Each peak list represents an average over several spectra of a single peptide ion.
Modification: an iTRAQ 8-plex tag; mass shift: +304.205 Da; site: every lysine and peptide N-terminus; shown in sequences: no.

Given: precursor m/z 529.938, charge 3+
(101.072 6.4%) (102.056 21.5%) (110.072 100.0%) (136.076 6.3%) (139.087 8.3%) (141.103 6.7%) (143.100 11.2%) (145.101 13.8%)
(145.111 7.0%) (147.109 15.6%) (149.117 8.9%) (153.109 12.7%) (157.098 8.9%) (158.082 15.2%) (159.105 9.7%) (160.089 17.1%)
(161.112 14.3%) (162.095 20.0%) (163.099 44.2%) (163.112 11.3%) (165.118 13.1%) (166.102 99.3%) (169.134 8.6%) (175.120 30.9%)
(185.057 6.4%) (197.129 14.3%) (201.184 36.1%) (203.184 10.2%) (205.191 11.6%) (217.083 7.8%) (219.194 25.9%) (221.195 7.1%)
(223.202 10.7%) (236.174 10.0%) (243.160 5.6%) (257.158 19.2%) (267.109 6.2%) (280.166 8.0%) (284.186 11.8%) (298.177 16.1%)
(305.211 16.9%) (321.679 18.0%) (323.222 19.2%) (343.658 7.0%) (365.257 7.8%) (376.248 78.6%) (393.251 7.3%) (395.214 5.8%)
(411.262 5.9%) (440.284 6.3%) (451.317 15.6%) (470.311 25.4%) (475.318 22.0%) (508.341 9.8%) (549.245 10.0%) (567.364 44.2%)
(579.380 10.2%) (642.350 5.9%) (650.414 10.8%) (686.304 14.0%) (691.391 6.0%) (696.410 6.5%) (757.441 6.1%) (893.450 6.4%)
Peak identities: 102.056: Imm-E | 110.072: Imm-H | 175.120: y1 | 257.158: b2++ | 305.211: cleaved tag | 321.679: b3++ | 343.658: y5++ | 376.248: b1 | 395.214: b4++ | 549.245: y4 | 642.350: b3 | 686.304: y5
Call: AHEFLHEMNR
Match confidence: 0.99
Explained intensity: 30%; Source protein: Trehalose-6-phosphate hydrolase (treC, P28904); Residues: 229-238; Protein's organism: Escherichia coli

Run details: Sample: Escherichia coli. Peptide fragmentation: HCD.